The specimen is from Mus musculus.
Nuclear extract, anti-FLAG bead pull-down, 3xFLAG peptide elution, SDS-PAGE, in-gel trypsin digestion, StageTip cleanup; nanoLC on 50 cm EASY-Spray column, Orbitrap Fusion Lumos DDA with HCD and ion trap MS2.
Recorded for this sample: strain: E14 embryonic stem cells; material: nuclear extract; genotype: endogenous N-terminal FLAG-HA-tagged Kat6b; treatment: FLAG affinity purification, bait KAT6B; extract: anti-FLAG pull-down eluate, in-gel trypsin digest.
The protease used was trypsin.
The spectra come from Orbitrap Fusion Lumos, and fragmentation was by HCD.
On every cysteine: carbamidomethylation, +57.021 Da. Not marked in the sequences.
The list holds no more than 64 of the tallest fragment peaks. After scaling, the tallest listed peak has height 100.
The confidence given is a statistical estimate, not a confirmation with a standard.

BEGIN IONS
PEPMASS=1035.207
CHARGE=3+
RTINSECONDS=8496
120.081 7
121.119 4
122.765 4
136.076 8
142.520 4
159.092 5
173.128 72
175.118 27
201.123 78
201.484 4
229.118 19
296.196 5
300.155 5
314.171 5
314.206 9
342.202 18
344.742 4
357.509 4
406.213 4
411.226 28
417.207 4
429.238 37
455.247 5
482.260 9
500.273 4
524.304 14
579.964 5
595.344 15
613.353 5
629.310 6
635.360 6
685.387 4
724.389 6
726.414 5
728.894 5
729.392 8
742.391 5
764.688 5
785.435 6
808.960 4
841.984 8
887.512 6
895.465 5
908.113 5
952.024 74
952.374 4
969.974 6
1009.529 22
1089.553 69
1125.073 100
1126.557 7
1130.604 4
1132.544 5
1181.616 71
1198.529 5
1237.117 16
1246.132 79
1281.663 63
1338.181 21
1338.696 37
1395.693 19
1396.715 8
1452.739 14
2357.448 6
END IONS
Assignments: 175.118 [y1 +R], 887.512 [y7], 685.387 [y11^2+], 728.894 [y12^2+ +S], 785.435 [y13^2+ +L], 841.984 [y14^2+ +L], 952.024 [y16^2+ +GY], 1009.529 [y17^2+ +D], 1089.553 [y18^2+ +C], 1125.073 [y19^2+ +A], 1181.616 [y20^2+ +L], 1246.132 [y21^2+ +E], 1281.663 [y22^2+ +A], 1338.181 [y23^2+ +L], 1395.693 [y24^2+ +D], 201.123 [b2 +SI], 314.206 [b3 +L], 429.238 [b4 +D], 613.353 [b6 +LA], 742.391 [b7 +E], 1237.117 [y21-18^2+], 296.196 [b3-18], 411.226 [b4-18], 524.304 [b5-18], 595.344 [b6-18], 724.389 [b7-18], 173.128 [a2], 229.118 [internal LD], 300.155 [internal DLA], 314.171 [internal LAE], 342.202 [internal ILD], 136.076 [Imm-Y]
Candidate: SILDLAELACDGYLLSTPQRPPLYLER
Assignment confidence: almost certain, 99%
Modified residues: only the fixed ones; Elemental formula: C139H223N35O43S; Backbone bonds with an ion: 16 of 26; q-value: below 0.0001; Neutral mass: 3102.599 Da